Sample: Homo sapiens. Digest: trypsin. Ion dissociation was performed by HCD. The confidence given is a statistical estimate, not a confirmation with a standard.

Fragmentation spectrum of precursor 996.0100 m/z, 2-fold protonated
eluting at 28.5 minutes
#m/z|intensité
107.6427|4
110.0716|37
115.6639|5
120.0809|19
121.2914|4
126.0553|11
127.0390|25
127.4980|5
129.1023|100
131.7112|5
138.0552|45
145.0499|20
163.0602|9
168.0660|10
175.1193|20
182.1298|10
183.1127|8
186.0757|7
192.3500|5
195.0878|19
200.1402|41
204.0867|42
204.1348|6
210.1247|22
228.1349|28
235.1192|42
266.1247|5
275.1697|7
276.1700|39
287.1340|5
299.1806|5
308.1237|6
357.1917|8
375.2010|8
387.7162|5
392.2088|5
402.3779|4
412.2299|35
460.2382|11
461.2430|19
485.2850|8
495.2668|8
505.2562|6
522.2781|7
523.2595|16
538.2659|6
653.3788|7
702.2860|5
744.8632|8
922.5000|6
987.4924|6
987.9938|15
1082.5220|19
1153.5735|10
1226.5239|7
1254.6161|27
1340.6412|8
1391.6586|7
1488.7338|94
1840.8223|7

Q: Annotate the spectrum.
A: 175.12 y1 +R; 538.27 y4 +AYE; 922.50 y8; 1082.52 y9 +C(cam); 1153.57 y10 +A; 1254.62 y11 +T; 1391.66 y12 +H; 1488.73 y13 +P; 744.86 y13 2+; 228.13 b2 +QV; 375.20 b3 +F; 287.13 y2-NH3; 210.12 b2-H2O; 357.19 b3-H2O; 485.29 b4-H2O; 200.14 a2; 987.49 p-NH3 2+; 110.07 Imm-H; 120.08 Imm-F

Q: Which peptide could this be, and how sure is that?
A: QVFKPHTAC(cam)VTALAYER
Reliability: confident

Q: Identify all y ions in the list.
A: y1, y4, y8, y9, y10, y11, y12 and y13.

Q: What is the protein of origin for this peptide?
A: Cilia- and flagella-associated protein 44 (CFAP44, Q96MT7), residues 569 to 585.